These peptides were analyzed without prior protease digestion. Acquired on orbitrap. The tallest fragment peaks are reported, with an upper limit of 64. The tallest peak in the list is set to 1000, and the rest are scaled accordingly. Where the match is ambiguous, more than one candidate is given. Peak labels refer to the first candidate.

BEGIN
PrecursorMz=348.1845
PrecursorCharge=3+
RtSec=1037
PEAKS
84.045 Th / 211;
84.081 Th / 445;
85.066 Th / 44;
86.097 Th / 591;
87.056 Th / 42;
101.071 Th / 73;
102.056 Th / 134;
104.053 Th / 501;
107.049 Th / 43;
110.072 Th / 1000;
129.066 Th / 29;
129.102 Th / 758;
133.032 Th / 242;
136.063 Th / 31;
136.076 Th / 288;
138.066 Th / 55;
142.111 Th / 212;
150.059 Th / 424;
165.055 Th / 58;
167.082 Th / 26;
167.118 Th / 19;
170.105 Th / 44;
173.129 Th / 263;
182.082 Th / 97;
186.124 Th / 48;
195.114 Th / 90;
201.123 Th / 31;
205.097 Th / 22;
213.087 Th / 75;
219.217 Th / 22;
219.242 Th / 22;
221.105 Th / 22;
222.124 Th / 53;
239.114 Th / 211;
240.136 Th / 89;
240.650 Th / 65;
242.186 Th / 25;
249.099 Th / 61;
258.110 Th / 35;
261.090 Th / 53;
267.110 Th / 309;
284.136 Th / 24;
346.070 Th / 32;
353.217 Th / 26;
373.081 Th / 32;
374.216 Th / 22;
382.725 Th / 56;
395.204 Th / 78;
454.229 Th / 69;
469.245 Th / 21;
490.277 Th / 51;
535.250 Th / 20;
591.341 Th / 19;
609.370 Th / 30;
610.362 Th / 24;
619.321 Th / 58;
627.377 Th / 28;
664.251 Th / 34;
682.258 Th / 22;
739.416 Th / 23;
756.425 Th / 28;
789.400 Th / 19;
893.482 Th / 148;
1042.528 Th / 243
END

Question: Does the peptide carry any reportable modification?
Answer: None to report.

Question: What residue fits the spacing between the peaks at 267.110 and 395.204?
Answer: The match is lysine (K): gap 128.094, residue mass 128.095.

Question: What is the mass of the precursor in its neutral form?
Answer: Multiplying (m/z − 1.00728) by 3 gives a neutral mass of 1041.532 Da.

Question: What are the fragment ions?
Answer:
Imm-E-18: 84.045
Imm-K-17: 84.081
Imm-L/I: 86.097
Imm-Q: 101.071
Imm-E: 102.056
Imm-M: 104.053
Imm-H: 110.072
y1: 150.059
a2: 239.114
int(KI): 242.186
b2-18: 249.099
int(QE): 258.110
y2-18: 261.090
b2: 267.110
b6-17^2+: 374.216
b6^2+: 382.725
b3: 395.204
b4-18: 490.277
y4: 535.250
b7: 893.482

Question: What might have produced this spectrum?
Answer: HEKIKQEM, very strong, 99%

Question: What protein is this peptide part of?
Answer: Centrosomal protein of 63 kDa (CEP63, Q96MT8), residues 85 to 92.